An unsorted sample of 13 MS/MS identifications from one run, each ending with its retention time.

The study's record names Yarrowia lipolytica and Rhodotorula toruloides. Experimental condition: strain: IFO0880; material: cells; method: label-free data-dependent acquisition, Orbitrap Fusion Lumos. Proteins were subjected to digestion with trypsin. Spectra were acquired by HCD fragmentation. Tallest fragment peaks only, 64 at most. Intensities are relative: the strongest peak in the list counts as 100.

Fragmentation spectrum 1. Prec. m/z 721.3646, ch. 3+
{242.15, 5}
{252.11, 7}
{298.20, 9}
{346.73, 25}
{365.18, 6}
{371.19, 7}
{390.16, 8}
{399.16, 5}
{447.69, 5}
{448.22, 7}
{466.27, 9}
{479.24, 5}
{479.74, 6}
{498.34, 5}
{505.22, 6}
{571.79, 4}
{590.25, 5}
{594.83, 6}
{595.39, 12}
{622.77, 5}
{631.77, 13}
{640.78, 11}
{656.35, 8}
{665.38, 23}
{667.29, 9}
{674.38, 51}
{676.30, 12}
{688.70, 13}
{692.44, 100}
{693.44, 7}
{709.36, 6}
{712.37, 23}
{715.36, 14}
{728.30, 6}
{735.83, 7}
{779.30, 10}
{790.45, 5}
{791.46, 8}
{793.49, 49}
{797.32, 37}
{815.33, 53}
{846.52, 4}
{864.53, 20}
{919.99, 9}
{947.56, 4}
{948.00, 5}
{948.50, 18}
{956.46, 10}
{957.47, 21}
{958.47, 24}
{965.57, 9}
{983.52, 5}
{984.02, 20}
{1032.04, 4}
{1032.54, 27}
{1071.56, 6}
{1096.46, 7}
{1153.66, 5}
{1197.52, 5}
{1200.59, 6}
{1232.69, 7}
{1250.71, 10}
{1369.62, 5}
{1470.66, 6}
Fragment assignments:
m/z 498.34: y_4
m/z 595.39: y_5
m/z 298.20: y_5++
m/z 692.44: y_6
m/z 346.73: y_6++
m/z 793.49: y_7
m/z 864.53: y_8
m/z 965.57: y_9
m/z 1153.66: y_11
m/z 1250.71: y_12
m/z 674.38: y_13++
m/z 252.11: b_2
m/z 728.30: b_8
m/z 815.33: b_9
m/z 505.22: b_11++
m/z 1096.46: b_12
m/z 1197.52: b_13
m/z 1470.66: b_16
m/z 735.83: b_16++
m/z 846.52: y_8-H2O
m/z 947.56: y_9-H2O
m/z 1232.69: y_12-H2O
m/z 665.38: y_13-H2O++
m/z 797.32: b_9-H2O
m/z 399.16: b_9-H2O++
m/z 447.69: b_10-H2O++
m/z 590.25: b_13-H2O++
m/z 640.78: b_14-H2O++
m/z 676.30: b_15-H2O++
m/z 715.36: precursor-H2O+++
m/z 371.19: int(TATP)
Peptide candidates:
  HNGGSSSTSPPSTTATPPPLLR (prob. 0.99)
RT (min): 46.9

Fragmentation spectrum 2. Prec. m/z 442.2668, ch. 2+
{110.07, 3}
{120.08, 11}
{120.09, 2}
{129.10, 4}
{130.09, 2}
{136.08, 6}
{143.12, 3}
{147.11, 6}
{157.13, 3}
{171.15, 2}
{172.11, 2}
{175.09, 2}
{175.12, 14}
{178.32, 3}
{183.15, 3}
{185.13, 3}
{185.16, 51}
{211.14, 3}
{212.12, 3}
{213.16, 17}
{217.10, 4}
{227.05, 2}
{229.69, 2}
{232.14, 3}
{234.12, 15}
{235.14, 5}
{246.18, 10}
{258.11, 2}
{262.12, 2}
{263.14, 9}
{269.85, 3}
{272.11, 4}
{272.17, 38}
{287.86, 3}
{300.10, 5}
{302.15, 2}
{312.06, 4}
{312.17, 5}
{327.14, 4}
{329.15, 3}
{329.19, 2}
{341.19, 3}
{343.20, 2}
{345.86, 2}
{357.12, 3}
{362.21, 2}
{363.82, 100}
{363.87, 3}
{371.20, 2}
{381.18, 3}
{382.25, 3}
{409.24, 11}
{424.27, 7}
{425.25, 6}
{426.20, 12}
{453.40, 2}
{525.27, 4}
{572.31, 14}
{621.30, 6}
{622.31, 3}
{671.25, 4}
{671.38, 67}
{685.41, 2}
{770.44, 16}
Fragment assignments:
m/z 147.11: y_1
m/z 246.18: y_2
m/z 409.24: y_3
m/z 572.31: y_4
m/z 671.38: y_5
m/z 770.44: y_6
m/z 213.16: b_2
m/z 129.10: y_1-H2O
m/z 130.09: y_1-NH3
m/z 185.16: a_2
m/z 362.21: int(VVY)
m/z 426.20: int(VYY)
m/z 136.08: immonium Y
Peptide candidates:
  LVVYYVK (prob. 0.99)
RT (min): 47.6

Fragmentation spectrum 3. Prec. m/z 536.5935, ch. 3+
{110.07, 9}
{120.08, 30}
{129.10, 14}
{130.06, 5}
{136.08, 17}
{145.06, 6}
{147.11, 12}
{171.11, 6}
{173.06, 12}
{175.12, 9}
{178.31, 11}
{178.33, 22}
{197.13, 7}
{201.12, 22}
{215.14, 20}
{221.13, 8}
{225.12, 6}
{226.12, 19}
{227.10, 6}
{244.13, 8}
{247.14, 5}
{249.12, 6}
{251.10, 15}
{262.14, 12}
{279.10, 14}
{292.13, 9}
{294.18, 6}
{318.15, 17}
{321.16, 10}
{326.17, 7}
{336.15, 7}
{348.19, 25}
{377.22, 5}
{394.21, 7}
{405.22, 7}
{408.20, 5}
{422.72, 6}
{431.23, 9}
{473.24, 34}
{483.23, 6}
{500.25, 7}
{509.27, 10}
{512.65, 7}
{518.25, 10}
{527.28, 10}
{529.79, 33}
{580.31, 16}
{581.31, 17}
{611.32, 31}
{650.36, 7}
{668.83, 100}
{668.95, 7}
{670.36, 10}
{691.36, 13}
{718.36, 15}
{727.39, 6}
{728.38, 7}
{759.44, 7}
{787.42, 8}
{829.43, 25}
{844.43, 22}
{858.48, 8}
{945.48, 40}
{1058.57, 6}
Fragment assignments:
m/z 147.11: y_1
m/z 262.14: y_2
m/z 650.36: y_6
m/z 787.42: y_7
m/z 394.21: y_7++
m/z 844.43: y_8
m/z 422.72: y_8++
m/z 945.48: y_9
m/z 473.24: y_9++
m/z 1058.57: y_10
m/z 529.79: y_10++
m/z 611.32: y_11++
m/z 668.83: y_12++
m/z 718.36: y_13++
m/z 173.06: b_2
m/z 129.10: y_1-H2O
m/z 145.06: a_2
m/z 244.13: a_3
m/z 197.13: int(IT-H2O)
m/z 215.14: int(IT)
m/z 247.14: int(FV)
m/z 251.10: int(DY-CO)
m/z 279.10: int(DY)
m/z 110.07: immonium H
m/z 120.08: immonium F
m/z 136.08: immonium Y
Peptide candidates:
  DGVDYITGHAAFVDK (prob. 0.99)
RT (min): 58.0

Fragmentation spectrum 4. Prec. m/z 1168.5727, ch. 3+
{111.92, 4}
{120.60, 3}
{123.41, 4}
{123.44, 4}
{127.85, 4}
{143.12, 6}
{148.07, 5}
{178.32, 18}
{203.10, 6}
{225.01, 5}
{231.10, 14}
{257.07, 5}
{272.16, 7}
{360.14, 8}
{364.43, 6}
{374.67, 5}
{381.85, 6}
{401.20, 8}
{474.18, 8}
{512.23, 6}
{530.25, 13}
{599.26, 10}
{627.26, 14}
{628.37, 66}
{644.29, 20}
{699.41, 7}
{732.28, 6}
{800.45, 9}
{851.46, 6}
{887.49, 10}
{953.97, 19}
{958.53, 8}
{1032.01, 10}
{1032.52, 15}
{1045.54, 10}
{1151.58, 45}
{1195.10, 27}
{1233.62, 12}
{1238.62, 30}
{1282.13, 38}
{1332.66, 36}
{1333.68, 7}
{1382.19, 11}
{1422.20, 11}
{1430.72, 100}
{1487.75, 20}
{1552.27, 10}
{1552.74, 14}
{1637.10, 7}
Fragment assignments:
m/z 628.37: y_6
m/z 699.41: y_7
m/z 800.45: y_8
m/z 887.49: y_9
m/z 958.53: y_10
m/z 1045.54: y_11
m/z 1233.62: y_13
m/z 953.97: y_20++
m/z 1032.01: y_21++
m/z 1151.58: y_24++
m/z 1195.10: y_25++
m/z 1238.62: y_26++
m/z 1282.13: y_27++
m/z 1332.66: y_28++
m/z 1382.19: y_29++
m/z 1430.72: y_30++
m/z 1487.75: y_31++
m/z 1552.27: y_32++
m/z 272.16: b_3
m/z 401.20: b_4
m/z 530.25: b_5
m/z 644.29: b_6
m/z 1422.20: y_30-NH3++
m/z 512.23: b_5-H2O
m/z 627.26: b_6-NH3
m/z 143.12: a_2
m/z 203.10: int(TE-CO)
m/z 231.10: int(TE)
m/z 360.14: int(TEE)
m/z 474.18: int(TEEN)
m/z 1032.52: y_21++ iso1
Peptide candidates:
  AVTEENPVTSSSPAARPPSSSFASTSASTAPPSVTK (prob. 0.99)
RT (min): 50.6

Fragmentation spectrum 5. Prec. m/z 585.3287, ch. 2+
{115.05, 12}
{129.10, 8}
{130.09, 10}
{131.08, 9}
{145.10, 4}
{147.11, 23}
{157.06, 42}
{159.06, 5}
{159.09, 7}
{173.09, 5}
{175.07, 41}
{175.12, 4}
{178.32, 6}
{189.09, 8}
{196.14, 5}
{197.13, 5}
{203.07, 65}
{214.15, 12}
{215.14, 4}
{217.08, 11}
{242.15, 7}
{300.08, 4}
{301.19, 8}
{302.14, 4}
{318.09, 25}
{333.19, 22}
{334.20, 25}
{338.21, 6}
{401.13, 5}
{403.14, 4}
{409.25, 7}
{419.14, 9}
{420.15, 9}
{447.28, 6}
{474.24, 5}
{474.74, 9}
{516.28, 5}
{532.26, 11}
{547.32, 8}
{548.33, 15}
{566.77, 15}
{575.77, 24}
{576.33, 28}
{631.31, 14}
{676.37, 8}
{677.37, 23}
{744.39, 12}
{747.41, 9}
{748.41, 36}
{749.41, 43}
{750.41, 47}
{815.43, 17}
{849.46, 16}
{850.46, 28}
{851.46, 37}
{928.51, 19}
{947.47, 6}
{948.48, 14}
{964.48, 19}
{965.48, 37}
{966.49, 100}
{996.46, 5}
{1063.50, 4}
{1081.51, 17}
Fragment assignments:
m/z 147.11: y_1
m/z 301.19: y_3
m/z 516.28: y_5
m/z 631.31: y_6
m/z 744.39: y_7
m/z 815.43: y_8
m/z 928.51: y_9
m/z 242.15: b_2
m/z 129.10: y_1-H2O
m/z 130.09: y_1-NH3
m/z 338.21: b_3-NH3
m/z 409.25: b_4-NH3
m/z 851.46: b_8-H2O
m/z 214.15: a_2
m/z 576.33: precursor-H2O++
Peptide candidates:
  QIIAIDTNPGK (prob. 0.99)
RT (min): 47.9

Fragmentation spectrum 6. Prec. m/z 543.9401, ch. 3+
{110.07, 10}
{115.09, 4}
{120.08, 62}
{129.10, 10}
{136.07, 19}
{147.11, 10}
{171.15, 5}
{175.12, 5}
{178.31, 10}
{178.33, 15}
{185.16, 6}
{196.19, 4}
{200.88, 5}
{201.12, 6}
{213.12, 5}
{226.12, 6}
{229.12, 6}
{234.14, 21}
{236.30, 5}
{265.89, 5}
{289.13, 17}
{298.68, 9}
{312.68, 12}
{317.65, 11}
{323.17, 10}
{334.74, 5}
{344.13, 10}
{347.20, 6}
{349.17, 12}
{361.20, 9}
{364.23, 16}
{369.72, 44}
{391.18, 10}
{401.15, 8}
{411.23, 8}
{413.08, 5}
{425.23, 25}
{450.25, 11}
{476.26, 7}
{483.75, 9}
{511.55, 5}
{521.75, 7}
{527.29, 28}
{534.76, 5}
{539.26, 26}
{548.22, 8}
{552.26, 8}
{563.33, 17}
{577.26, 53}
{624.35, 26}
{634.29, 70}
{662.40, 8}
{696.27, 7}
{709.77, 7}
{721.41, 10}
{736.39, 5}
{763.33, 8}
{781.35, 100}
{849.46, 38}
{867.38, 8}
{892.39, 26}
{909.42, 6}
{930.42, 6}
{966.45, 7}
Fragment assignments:
m/z 147.11: y_1
m/z 234.14: y_2
m/z 349.17: y_3
m/z 577.26: y_5
m/z 289.13: y_5++
m/z 634.29: y_6
m/z 317.65: y_6++
m/z 781.35: y_7
m/z 391.18: y_7++
m/z 909.42: y_8
m/z 552.26: y_10++
m/z 364.23: b_3
m/z 527.29: b_4
m/z 624.35: b_5
m/z 312.68: b_5++
m/z 721.41: b_6
m/z 361.20: b_6++
m/z 849.46: b_7
m/z 425.23: b_7++
m/z 129.10: y_1-H2O
m/z 763.33: y_7-H2O
m/z 892.39: y_8-NH3
m/z 226.12: int(PQ)
m/z 323.17: int(PPQ)
m/z 344.13: int(PMD)
m/z 401.15: int(GPMD)
m/z 110.07: immonium H
m/z 120.08: immonium F
m/z 136.07: immonium Y
Peptide candidates:
  ILHYPPQFGPMDSK (prob. 0.99)
RT (min): 56.6

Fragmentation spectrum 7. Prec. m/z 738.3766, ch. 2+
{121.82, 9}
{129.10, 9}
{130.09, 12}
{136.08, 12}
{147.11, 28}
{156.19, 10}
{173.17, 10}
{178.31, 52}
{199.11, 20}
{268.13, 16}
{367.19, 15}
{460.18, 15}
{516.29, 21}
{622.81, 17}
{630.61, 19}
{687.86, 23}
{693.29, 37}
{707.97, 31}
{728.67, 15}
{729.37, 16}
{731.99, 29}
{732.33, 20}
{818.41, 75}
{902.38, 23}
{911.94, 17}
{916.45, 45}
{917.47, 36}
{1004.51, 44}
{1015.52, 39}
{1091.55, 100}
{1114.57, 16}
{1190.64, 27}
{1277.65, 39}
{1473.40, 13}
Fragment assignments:
m/z 516.29: y_4
m/z 818.41: y_7
m/z 917.47: y_8
m/z 1004.51: y_9
m/z 1091.55: y_10
m/z 1190.64: y_11
m/z 1277.65: y_12
m/z 687.86: y_13++
m/z 199.11: b_2
m/z 268.13: b_3-H2O
m/z 367.19: b_4-H2O
m/z 729.37: precursor-H2O++
Peptide candidates:
  TPSVSSVSSQPFPR (prob. 0.99)
RT (min): 47.3

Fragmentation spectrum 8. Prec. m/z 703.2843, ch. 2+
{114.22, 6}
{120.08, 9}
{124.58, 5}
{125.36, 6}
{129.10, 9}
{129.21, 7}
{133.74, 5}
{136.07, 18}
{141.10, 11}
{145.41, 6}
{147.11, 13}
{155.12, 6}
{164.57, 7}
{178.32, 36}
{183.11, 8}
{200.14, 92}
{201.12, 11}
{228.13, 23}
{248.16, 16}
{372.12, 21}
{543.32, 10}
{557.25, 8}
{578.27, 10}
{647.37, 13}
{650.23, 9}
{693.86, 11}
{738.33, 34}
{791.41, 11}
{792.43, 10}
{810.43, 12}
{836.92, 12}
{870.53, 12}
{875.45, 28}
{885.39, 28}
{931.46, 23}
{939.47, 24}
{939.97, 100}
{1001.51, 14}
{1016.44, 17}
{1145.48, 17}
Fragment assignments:
m/z 147.11: y_1
m/z 738.33: y_6
m/z 885.39: y_7
m/z 1016.44: y_8
m/z 1145.48: y_9
m/z 129.10: y_1-H2O
m/z 372.12: b_3-H2O
m/z 650.23: b_5-H2O
m/z 120.08: immonium F
Peptide candidates:
  EMEMFGEEFEK (prob. 0.99)
RT (min): 70.9

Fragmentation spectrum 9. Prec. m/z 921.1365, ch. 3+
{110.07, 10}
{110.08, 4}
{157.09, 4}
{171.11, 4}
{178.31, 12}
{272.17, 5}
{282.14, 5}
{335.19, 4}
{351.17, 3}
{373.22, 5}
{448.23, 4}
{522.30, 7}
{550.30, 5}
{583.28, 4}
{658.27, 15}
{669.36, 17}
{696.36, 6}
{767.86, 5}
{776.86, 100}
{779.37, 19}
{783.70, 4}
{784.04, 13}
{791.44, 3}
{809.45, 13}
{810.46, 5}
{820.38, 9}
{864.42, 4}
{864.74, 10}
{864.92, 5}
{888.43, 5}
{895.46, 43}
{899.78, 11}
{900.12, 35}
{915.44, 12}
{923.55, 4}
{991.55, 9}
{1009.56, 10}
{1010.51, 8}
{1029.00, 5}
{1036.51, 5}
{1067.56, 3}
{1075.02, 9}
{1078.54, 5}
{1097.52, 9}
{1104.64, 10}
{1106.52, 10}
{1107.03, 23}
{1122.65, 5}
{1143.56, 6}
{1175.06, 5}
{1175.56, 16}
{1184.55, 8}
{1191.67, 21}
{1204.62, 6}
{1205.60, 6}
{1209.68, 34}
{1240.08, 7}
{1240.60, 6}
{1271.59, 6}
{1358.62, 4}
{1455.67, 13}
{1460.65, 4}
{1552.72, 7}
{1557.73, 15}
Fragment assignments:
m/z 272.17: y_2
m/z 373.22: y_3
m/z 669.36: y_6
m/z 335.19: y_6++
m/z 895.46: y_8
m/z 448.23: y_8++
m/z 1097.52: y_10
m/z 1184.55: y_11
m/z 1271.59: y_12
m/z 1358.62: y_13
m/z 1455.67: y_14
m/z 1552.72: y_15
m/z 776.86: y_15++
m/z 820.38: y_16++
m/z 583.28: b_6
m/z 696.36: b_7
m/z 809.45: b_8
m/z 1009.56: b_10
m/z 1122.65: b_11
m/z 1209.68: b_12
m/z 767.86: y_15-H2O++
m/z 791.44: b_8-H2O
m/z 991.55: b_10-H2O
m/z 1104.64: b_11-H2O
m/z 1191.67: b_12-H2O
m/z 282.14: int(SPP)
m/z 110.07: immonium H
Peptide candidates:
  LSSGHTLLLSLSPPSSSSDPEPQATPR (prob. 0.99)
RT (min): 66.5

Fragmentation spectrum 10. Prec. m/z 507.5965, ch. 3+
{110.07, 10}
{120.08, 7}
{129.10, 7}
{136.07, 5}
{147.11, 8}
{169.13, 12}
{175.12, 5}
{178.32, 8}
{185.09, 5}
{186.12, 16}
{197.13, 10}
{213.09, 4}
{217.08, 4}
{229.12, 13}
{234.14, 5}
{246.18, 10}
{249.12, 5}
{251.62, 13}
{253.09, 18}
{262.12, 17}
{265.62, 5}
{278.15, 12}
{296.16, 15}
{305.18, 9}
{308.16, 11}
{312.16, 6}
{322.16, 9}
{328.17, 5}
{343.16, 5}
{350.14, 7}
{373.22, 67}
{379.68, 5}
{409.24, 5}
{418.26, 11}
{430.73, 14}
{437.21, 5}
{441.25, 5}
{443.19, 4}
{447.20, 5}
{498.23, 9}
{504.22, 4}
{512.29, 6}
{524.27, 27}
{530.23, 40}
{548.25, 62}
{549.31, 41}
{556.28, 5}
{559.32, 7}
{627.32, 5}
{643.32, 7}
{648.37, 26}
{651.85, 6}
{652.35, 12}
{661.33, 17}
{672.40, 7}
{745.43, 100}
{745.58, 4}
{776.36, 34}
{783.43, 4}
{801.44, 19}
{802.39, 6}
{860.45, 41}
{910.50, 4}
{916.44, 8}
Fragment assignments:
m/z 147.11: y_1
m/z 234.14: y_2
m/z 305.18: y_3
m/z 418.26: y_4
m/z 549.31: y_5
m/z 648.37: y_6
m/z 745.43: y_7
m/z 373.22: y_7++
m/z 860.45: y_8
m/z 430.73: y_8++
m/z 253.09: b_2
m/z 350.14: b_3
m/z 447.20: b_4
m/z 548.25: b_5
m/z 661.33: b_6
m/z 776.36: b_7
m/z 437.21: b_8++
m/z 129.10: y_1-H2O
m/z 530.23: b_5-H2O
m/z 265.62: b_5-H2O++
m/z 643.32: b_6-H2O
m/z 322.16: b_6-H2O++
m/z 379.68: b_7-H2O++
m/z 169.13: int(PV-CO)
m/z 185.09: int(DP-CO)
m/z 197.13: int(PV)
m/z 213.09: int(DP)
m/z 229.12: int(ID)
m/z 278.15: int(PPT-H2O)
m/z 296.16: int(PPT)
m/z 312.16: int(DPV)
m/z 328.17: int(PVM)
m/z 409.24: int(PPTI)
m/z 441.25: int(PVML)
m/z 512.29: int(PVMLA)
m/z 524.27: int(PPTID)
m/z 110.07: immonium H
Peptide candidates:
  HDPPTIDPVMLASK (prob. 0.99)
RT (min): 57.2

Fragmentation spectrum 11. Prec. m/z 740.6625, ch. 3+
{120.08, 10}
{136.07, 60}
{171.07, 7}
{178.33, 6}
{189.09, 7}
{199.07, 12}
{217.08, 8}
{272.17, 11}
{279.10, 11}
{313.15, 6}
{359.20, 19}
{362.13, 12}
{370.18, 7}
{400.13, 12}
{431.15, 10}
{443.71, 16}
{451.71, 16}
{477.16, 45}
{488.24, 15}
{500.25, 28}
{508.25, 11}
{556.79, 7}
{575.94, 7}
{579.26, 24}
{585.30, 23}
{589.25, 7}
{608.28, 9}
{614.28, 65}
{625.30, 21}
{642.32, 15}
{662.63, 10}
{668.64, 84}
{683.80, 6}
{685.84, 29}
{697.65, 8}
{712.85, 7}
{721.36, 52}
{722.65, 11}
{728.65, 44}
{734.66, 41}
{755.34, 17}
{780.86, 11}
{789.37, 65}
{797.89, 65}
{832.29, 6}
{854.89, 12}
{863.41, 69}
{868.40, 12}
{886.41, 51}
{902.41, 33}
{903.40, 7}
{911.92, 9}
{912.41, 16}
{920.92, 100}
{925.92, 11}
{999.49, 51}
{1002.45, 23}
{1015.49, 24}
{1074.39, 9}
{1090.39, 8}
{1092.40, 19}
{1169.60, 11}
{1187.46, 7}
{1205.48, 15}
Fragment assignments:
m/z 272.17: y_2
m/z 359.20: y_3
m/z 488.24: y_4
m/z 625.30: y_5
m/z 313.15: y_5++
m/z 370.18: y_6++
m/z 886.41: y_7
m/z 443.71: y_7++
m/z 999.49: y_8
m/z 500.25: y_8++
m/z 556.79: y_9++
m/z 1169.60: y_10
m/z 585.30: y_10++
m/z 642.32: y_11++
m/z 685.84: y_12++
m/z 721.36: y_13++
m/z 863.41: y_15++
m/z 920.92: y_16++
m/z 614.28: y_16+++
m/z 1002.45: y_17++
m/z 668.64: y_17+++
m/z 697.65: y_18+++
m/z 217.08: b_2
m/z 608.28: y_5-NH3
m/z 868.40: y_7-H2O
m/z 712.85: y_13-NH3++
m/z 854.89: y_15-NH3++
m/z 911.92: y_16-H2O++
m/z 912.41: y_16-NH3++
m/z 199.07: b_2-H2O
m/z 362.13: b_3-H2O
m/z 477.16: b_4-H2O
m/z 832.29: b_7-H2O
m/z 1090.39: b_10-H2O
m/z 189.09: a_2
m/z 734.66: precursor-H2O+++
m/z 279.10: int(YD)
m/z 400.13: int(DM[+15.9949]H)
m/z 120.08: immonium F
m/z 136.07: immonium Y
Peptide candidates:
  ESYDM[+15.9949]HASNGILFNHESPR (prob. 0.90)
  ESYDMH[+15.9949]ASNGILFNHESPR (prob. 0.10)
RT (min): 54.3

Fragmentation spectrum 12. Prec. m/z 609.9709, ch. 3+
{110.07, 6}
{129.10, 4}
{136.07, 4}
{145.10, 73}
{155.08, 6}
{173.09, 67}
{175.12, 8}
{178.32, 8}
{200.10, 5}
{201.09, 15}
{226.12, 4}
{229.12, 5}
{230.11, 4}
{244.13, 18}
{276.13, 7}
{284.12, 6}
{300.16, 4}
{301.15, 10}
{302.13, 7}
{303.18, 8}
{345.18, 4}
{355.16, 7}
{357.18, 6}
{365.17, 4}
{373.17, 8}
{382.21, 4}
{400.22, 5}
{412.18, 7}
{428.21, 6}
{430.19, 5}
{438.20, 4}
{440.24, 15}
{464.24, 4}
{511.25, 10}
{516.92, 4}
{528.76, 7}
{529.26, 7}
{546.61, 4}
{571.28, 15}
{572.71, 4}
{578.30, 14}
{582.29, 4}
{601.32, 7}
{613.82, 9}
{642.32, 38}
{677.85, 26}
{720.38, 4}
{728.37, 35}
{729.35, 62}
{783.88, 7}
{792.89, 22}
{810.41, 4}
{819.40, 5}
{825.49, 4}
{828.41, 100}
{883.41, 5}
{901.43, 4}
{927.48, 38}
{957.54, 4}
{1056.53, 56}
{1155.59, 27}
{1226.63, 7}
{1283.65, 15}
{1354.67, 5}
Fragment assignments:
m/z 175.12: y_1
m/z 303.18: y_2
m/z 440.24: y_3
m/z 571.28: y_4
m/z 729.35: y_6
m/z 365.17: y_6++
m/z 828.41: y_7
m/z 927.48: y_8
m/z 464.24: y_8++
m/z 1056.53: y_9
m/z 528.76: y_9++
m/z 1155.59: y_10
m/z 578.30: y_10++
m/z 1226.63: y_11
m/z 613.82: y_11++
m/z 1283.65: y_12
m/z 677.85: y_13++
m/z 728.37: y_14++
m/z 792.89: y_15++
m/z 173.09: b_2
m/z 244.13: b_3
m/z 373.17: b_4
m/z 901.43: b_10
m/z 783.88: y_15-H2O++
m/z 819.40: y_16-H2O++
m/z 155.08: b_2-H2O
m/z 226.12: b_3-H2O
m/z 355.16: b_4-H2O
m/z 883.41: b_10-H2O
m/z 145.10: a_2
m/z 345.18: a_4
m/z 200.10: int(AGA)
m/z 201.09: int(AE)
m/z 229.12: int(VE)
m/z 230.11: int(TAG)
m/z 284.12: int(AET-H2O)
m/z 300.16: int(AVE)
m/z 301.15: int(TAGA)
m/z 302.13: int(AET)
m/z 357.18: int(GAVE)
m/z 110.07: immonium H
m/z 529.26: y_9++ iso1
Peptide candidates:
  TAAETAGAVEVVSAMHQR (prob. 0.99)
RT (min): 49.6

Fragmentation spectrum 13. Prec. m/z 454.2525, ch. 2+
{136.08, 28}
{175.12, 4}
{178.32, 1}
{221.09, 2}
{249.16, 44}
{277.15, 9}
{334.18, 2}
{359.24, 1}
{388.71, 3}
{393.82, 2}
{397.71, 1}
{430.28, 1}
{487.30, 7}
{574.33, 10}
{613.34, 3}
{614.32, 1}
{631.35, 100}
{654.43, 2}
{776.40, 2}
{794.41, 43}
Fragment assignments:
m/z 175.12: y_1
m/z 359.24: y_3
m/z 430.28: y_4
m/z 487.30: y_5
m/z 574.33: y_6
m/z 631.35: y_7
m/z 794.41: y_8
m/z 397.71: y_8++
m/z 277.15: b_2
m/z 334.18: b_3
m/z 613.34: y_7-H2O
m/z 614.32: y_7-NH3
m/z 776.40: y_8-H2O
m/z 388.71: y_8-H2O++
m/z 249.16: a_2
m/z 221.09: int(YG)
m/z 136.08: immonium Y
Peptide candidates:
  IYGSGAALR (prob. 0.99)
RT (min): 30.3